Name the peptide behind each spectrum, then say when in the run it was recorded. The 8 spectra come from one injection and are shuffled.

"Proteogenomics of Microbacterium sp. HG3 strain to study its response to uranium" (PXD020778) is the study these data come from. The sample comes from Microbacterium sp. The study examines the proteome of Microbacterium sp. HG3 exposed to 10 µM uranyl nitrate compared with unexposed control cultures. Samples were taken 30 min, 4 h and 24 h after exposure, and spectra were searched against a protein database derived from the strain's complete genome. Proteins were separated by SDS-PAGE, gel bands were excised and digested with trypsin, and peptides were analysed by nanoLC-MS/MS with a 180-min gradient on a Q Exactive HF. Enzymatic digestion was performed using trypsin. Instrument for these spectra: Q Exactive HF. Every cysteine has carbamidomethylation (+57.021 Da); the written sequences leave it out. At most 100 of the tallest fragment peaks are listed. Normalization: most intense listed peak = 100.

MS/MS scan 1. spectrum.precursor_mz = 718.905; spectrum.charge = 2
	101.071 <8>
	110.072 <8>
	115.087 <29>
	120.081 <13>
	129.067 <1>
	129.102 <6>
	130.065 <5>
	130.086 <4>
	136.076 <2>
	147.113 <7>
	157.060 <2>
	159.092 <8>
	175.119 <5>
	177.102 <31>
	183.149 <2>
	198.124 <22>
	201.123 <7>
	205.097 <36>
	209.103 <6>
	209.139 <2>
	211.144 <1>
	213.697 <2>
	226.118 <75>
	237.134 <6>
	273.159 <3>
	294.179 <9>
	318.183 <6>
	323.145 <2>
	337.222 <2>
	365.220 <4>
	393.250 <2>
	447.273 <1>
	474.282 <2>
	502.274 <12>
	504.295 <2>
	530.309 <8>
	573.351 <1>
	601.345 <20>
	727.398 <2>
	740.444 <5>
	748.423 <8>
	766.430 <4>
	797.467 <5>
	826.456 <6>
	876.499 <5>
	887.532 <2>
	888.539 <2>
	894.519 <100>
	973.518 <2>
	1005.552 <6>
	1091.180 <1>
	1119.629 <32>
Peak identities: {"147.113": "y1", "294.179": "y2", "393.250": "y3", "530.309": "y4", "740.444": "y6", "797.467": "y7", "894.519": "y8", "1119.629": "y10", "205.097": "b2", "318.183": "b3", "129.102": "y1-H2O", "130.086": "y1-NH3", "1005.552": "y9-NH3", "177.102": "a2", "183.149": "internal-LP-CO", "198.124": "internal-PQ-CO", "209.139": "internal-HV-CO", "211.144": "internal-LP", "226.118": "internal-PQ", "237.134": "internal-HV", "365.220": "internal-PGPI", "447.273": "internal-PIHV", "502.274": "internal-PGPIH", "601.345": "internal-PGPIHV", "101.071": "imm(Q)", "110.072": "imm(H)", "120.081": "imm(F)"}
First choice: GFLPQPGPIHVFK
ID confidence: secure
Elution time: 66.1 minutes

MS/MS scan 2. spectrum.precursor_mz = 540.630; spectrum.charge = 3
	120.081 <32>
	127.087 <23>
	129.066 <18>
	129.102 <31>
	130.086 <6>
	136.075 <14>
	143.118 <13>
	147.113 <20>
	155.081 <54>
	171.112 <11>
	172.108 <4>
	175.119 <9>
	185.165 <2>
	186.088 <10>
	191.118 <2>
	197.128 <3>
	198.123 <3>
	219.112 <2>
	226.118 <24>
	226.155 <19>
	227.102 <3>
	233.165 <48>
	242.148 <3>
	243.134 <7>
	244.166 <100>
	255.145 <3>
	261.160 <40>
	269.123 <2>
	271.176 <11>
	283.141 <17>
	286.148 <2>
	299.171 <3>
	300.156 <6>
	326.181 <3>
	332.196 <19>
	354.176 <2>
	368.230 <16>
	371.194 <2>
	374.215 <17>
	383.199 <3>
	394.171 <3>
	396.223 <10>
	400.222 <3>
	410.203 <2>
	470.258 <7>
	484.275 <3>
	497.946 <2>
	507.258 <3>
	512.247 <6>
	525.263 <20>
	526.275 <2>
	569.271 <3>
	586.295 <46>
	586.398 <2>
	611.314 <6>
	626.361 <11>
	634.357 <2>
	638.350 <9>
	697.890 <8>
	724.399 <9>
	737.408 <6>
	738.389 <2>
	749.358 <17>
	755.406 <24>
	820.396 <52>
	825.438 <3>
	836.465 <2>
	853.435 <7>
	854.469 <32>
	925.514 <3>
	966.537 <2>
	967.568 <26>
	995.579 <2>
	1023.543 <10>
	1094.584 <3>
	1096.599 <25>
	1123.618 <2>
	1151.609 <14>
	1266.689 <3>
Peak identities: {"147.113": "y1", "244.166": "y2", "470.258": "y4", "626.361": "y5", "755.406": "y6", "854.469": "y7", "967.568": "y8", "484.275": "y8^2", "1096.599": "y9", "1266.689": "y11", "697.890": "y13^2", "497.946": "y14^3", "129.066": "b2", "226.118": "b3", "283.141": "b4", "354.176": "b5", "129.102": "y1-H2O", "130.086": "y1-NH3", "226.155": "y2-H2O", "836.465": "y7-H2O", "198.123": "a3", "255.145": "a4", "326.181": "a5", "186.088": "internal-GAG", "242.148": "internal-AGL", "299.171": "internal-GAGL", "300.156": "internal-GLE", "371.194": "internal-AGLE", "396.223": "internal-PGAGL", "512.247": "internal-ERPE", "525.263": "internal-PGAGLE"}
First choice: GAPGAGLELVERPEPK
ID confidence: secure
Probably co-isolated: IFAYPDAQR, 2+, precursor 540.78. Ions: y1 175.119, b2 261.160, b3 332.196, y3 374.215, y5 586.295, y6 749.358, y7 820.396
Elution time: 39.0 minutes

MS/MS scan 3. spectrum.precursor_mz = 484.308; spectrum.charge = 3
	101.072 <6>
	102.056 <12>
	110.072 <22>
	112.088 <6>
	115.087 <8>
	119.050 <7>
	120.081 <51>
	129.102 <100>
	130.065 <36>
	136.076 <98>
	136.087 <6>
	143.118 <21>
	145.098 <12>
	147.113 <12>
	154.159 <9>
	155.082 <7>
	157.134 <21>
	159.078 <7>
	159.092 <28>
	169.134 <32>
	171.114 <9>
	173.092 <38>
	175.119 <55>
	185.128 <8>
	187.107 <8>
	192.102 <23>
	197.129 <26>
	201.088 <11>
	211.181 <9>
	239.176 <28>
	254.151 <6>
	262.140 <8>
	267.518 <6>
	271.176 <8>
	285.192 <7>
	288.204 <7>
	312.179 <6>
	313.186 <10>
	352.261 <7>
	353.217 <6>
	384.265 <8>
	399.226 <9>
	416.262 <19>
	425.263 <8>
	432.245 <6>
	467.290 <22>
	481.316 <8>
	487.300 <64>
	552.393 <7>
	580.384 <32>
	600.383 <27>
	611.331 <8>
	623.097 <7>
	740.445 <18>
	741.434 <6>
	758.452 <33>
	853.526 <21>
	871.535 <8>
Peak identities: {"175.119": "y1", "288.204": "y2", "416.262": "y3", "487.300": "y4", "600.383": "y5", "758.452": "y7", "871.535": "y8", "285.192": "b3", "384.265": "b4", "481.316": "b5", "580.384": "b6", "271.176": "y2-NH3", "740.445": "y7-H2O", "741.434": "y7-NH3", "853.526": "y8-H2O", "254.151": "internal-GVP", "313.186": "internal-LAQ", "353.217": "internal-GVPV", "101.072": "imm(Q)", "112.088": "imm(R-NH3)"}
First choice: VKGVPVLGTLAQLR
ID confidence: secure
Elution time: 66.2 minutes

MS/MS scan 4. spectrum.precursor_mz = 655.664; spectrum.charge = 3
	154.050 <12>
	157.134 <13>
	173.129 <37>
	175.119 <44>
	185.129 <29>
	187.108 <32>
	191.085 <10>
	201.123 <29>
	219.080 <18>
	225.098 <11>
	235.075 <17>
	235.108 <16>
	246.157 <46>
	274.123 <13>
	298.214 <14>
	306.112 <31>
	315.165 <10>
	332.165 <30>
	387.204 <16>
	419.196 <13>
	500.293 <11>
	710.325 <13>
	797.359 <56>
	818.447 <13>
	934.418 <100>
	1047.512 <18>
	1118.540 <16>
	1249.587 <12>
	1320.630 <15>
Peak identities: {"175.119": "y1", "246.157": "y2", "710.325": "y6", "797.359": "y7", "934.418": "y8", "1047.512": "y9", "1118.540": "y10", "1249.587": "y11", "1320.630": "y12", "201.123": "b2", "419.196": "b4", "173.129": "a2", "157.134": "internal-AL-CO", "185.129": "internal-AL", "191.085": "internal-M[Oxidation]A-CO", "219.080": "internal-M[Oxidation]A", "225.098": "internal-HS", "235.075": "internal-SM[Oxidation]", "274.123": "internal-AMA", "298.214": "internal-ALL", "306.112": "internal-SM[Oxidation]A", "332.165": "internal-M[Oxidation]AL", "387.204": "internal-LAMA"}
First choice: ISM[Oxidation]ALLAMAIHSMGFEAR
ID confidence: secure
Elution time: 99.5 minutes

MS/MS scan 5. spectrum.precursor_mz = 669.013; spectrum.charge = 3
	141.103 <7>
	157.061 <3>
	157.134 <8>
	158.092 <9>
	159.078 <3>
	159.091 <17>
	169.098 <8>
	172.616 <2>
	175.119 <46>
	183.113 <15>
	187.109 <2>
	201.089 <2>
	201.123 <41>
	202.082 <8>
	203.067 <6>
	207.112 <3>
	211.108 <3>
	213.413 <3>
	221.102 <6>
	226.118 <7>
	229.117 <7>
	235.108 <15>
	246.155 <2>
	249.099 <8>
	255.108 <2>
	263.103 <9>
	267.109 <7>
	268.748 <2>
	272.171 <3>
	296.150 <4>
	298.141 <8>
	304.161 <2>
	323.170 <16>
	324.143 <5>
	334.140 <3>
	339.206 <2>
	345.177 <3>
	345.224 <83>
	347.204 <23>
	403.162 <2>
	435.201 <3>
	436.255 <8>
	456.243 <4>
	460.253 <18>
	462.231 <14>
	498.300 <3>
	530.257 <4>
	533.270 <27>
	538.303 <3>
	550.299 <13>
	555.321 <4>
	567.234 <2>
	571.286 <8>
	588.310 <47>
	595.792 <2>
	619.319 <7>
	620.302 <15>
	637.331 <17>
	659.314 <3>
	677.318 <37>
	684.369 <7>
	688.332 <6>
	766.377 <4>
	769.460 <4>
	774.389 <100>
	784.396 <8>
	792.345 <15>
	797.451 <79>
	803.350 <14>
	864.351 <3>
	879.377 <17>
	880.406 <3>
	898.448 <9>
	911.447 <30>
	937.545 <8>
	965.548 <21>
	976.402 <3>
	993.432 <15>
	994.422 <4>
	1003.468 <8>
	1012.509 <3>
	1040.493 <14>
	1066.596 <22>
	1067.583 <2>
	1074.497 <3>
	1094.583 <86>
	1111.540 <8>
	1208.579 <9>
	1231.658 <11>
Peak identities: {"175.119": "y1", "345.224": "y3", "460.253": "y4", "588.310": "y5", "774.389": "y6", "911.447": "y7", "1040.493": "y8", "1208.579": "y10", "555.321": "b5", "797.451": "b7", "965.548": "b9", "1094.583": "b10", "158.092": "y1-NH3", "571.286": "y5-NH3", "595.792": "y10-H2O^2", "538.303": "b5-NH3", "157.134": "a2", "769.460": "a7", "937.545": "a9", "1066.596": "a10", "141.103": "internal-PA-CO", "169.098": "internal-PA", "249.099": "internal-EH-H2O", "267.109": "internal-EH", "296.150": "internal-HW-CO", "298.141": "internal-EPA", "324.143": "internal-HW", "435.201": "internal-PAEH", "498.300": "internal-RVLE", "567.234": "internal-HWQD", "159.091": "imm(W)"}
First choice: IADRVLEPAEHWQDGLR
ID confidence: secure
Probably co-isolated: EVPPQLNSFNSDGSADTAR, 3+, precursor 668.98. Ions: b2 229.117, y2 246.155, y3 347.204, y4 462.231, y5 533.270, y6 620.302, y7 677.318, y8 792.345, y9 879.377, b9 1012.509
Elution time: 52.5 minutes

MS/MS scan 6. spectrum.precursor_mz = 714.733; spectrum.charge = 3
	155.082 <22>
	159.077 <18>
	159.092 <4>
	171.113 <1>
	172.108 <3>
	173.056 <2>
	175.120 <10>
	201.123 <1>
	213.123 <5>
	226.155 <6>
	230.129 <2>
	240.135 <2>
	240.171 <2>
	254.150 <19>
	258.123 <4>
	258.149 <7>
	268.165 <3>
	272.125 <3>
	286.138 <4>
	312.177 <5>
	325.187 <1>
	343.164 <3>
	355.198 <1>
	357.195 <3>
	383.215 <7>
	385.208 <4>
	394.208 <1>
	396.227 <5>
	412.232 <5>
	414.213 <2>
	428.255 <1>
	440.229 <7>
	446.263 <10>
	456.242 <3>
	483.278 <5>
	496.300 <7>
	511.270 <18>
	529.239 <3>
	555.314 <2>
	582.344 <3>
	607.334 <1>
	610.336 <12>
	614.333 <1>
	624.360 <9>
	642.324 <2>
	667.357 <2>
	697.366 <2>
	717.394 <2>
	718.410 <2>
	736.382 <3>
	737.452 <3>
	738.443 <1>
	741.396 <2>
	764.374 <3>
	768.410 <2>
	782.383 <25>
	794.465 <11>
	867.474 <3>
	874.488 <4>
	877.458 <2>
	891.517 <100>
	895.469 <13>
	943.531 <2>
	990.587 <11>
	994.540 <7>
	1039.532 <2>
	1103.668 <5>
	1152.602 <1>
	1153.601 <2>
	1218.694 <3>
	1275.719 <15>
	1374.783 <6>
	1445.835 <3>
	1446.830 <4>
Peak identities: {"175.120": "y1", "312.177": "y2", "383.215": "y3", "496.300": "y4", "624.360": "y5", "794.465": "y7", "891.517": "y8", "446.263": "y8^2", "990.587": "y9", "1103.668": "y10", "1218.694": "y11", "1275.719": "y12", "1374.783": "y13", "1445.835": "y14", "159.077": "b2", "258.149": "b3", "355.198": "b4", "697.366": "b7", "768.410": "b8", "867.474": "b9", "1039.532": "b11", "1152.602": "b12", "607.334": "y5-NH3", "874.488": "y8-NH3", "240.135": "b3-H2O", "394.208": "b5-H2O", "155.082": "internal-PG", "171.113": "internal-AV", "173.056": "internal-GD", "230.129": "internal-WA-CO", "254.150": "internal-GVP", "258.123": "internal-WA", "268.165": "internal-PGL", "272.125": "internal-VGD", "286.138": "internal-GDI", "343.164": "internal-AVGD", "357.195": "internal-VWA", "385.208": "internal-VGDI", "396.227": "internal-PGLQ", "414.213": "internal-GVWA", "440.229": "internal-PGVW", "511.270": "internal-PGVWA", "610.336": "internal-PGVWAV", "159.092": "imm(W)", "1153.601": "b12+i", "1446.830": "y14+i"}
First choice: TGVPGVWAVGDIVPGLQLAHR
ID confidence: secure
Elution time: 98.2 minutes

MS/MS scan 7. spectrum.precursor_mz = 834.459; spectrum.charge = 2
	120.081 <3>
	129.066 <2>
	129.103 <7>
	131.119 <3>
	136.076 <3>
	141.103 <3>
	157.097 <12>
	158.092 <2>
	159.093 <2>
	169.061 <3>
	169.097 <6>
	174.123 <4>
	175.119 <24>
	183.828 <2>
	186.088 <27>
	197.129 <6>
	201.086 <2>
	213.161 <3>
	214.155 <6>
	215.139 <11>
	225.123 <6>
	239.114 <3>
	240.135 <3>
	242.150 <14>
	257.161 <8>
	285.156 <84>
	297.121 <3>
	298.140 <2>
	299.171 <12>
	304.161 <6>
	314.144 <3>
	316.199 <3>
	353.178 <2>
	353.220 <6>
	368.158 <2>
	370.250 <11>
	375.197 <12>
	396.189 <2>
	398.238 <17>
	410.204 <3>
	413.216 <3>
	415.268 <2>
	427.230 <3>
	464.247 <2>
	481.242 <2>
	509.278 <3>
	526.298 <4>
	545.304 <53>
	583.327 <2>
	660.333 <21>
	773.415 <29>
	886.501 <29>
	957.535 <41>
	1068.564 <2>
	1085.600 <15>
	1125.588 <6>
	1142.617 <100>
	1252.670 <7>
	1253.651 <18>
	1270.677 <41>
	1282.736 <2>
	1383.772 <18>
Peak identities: {"175.119": "y1", "304.161": "y2", "375.197": "y3", "545.304": "y5", "660.333": "y6", "773.415": "y7", "886.501": "y8", "957.535": "y9", "1085.600": "y10", "1142.617": "y11", "1270.677": "y12", "1383.772": "y13", "157.097": "b2", "285.156": "b3", "398.238": "b4", "526.298": "b5", "583.327": "b6", "158.092": "y1-NH3", "1068.564": "y10-NH3", "1125.588": "y11-NH3", "1252.670": "y12-H2O", "1253.651": "y12-NH3", "509.278": "b5-NH3", "129.103": "a2", "257.161": "a3", "186.088": "internal-GQ", "201.086": "internal-AE", "214.155": "internal-QL-CO", "242.150": "internal-QL", "299.171": "internal-GQL", "314.144": "internal-QGQ", "427.230": "internal-GQLQ"}
First choice: VGQLQGQALLDGLAER
ID confidence: secure
Elution time: 75.6 minutes

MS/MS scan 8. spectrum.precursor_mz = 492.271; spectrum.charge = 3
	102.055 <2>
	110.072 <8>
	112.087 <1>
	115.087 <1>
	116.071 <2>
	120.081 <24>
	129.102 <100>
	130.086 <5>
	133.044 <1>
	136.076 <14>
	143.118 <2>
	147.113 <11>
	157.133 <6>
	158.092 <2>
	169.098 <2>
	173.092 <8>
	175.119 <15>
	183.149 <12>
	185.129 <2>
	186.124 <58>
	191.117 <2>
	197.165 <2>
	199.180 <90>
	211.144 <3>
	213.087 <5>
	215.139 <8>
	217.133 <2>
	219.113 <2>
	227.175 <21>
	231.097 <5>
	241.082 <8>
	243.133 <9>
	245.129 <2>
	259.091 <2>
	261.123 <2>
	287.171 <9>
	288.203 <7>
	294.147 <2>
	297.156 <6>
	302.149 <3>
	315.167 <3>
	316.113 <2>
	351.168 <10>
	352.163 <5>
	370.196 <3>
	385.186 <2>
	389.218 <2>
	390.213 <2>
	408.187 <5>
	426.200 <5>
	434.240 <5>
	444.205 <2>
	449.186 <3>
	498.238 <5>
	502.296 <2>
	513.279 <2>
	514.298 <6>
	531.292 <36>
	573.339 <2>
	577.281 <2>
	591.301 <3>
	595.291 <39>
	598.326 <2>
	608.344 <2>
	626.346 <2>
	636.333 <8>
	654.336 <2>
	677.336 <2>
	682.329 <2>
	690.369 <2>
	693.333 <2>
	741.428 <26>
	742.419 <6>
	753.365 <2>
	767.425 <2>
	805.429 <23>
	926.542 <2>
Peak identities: {"147.113": "y1", "294.147": "y2", "351.168": "y3", "498.238": "y4", "595.291": "y5", "805.429": "y7", "227.175": "b2", "767.425": "b7", "129.102": "y1-H2O", "130.086": "y1-NH3", "287.171": "y3-CH4SO", "434.240": "y4-CH4SO", "531.292": "y5-CH4SO", "741.428": "y7-CH4SO", "926.542": "y9-CH4SO", "199.180": "a2", "297.156": "internal-EGK-H2O", "302.149": "internal-PFG", "315.167": "internal-EGK", "316.113": "internal-EEG", "444.205": "internal-EEGK", "449.186": "internal-PFGM[Oxidation]", "102.055": "imm(E)", "120.081": "imm(F)"}
First choice: LLEEGKPIPFGM[Oxidation]K
ID confidence: secure
Probably co-isolated: RPGDQAGAFAIVDR, 3+, precursor 491.59. Ions: y1 175.119, y4 502.296, y5 573.339, b7 682.329, b8 753.365
Elution time: 40.6 minutes